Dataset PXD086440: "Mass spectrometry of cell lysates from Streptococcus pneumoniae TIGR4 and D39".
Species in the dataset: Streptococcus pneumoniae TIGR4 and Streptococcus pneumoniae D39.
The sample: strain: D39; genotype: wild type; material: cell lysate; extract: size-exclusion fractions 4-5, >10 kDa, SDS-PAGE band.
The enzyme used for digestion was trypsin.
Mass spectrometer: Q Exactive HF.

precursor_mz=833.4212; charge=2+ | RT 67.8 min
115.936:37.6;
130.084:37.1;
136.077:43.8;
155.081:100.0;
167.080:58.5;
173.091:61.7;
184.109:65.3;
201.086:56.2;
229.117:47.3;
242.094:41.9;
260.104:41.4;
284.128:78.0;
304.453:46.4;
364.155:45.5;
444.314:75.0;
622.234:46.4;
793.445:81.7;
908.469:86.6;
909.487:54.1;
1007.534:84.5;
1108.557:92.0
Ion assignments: 444.314: y4; 793.445: y7 +FSD; 908.469: y8 +D; 1007.534: y9 +V; 173.091: b2 +AT; 130.084: y1-17; 155.081: b2-18; 201.086: int EA; 229.117: int DL
Proposed peptide: ATEAGQTVDFSDLAIK (probable, 90%)
Mods: none
Explained intensity: 49%
Source protein: Glycerol uptake facilitator protein, putative (SPD_1320, A0A0H2ZLY2)
Location: 182-197
Taxon: Streptococcus pneumoniae